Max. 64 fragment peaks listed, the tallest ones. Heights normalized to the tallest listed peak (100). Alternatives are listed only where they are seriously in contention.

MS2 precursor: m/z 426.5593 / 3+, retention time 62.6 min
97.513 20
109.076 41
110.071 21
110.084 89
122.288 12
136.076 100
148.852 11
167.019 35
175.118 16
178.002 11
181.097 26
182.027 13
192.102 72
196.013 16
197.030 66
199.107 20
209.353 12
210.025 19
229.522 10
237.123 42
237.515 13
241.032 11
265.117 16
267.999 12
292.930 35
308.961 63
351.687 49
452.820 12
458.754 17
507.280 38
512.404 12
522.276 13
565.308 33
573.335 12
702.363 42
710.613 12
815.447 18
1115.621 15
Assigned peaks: 175.12 is y1, 565.31 is y4, 702.36 is y5, 351.69 is y5^2, 815.45 is y6, 458.75 is y7^2, 507.28 is y8^2, 265.12 is b2, 237.12 is a2, 110.07 is imm. H, 136.08 is imm. Y
Best candidate: YTPTIHQVYR
Posterior probability: 99%
Runners-up: none in contention
Molecular formula: C59H88N16O16; Theoretical neutral mass: 1276.6564 Da; Backbone bonds with an ion: 6 of 9; Observed mass: 1276.656 Da

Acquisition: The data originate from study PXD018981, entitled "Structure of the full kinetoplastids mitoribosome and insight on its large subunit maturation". The study covers Leishmania tarentolae and Trypanosoma cruzi cruzi. The enzyme used for digestion was trypsin. Instrument of acquisition: Q Exactive.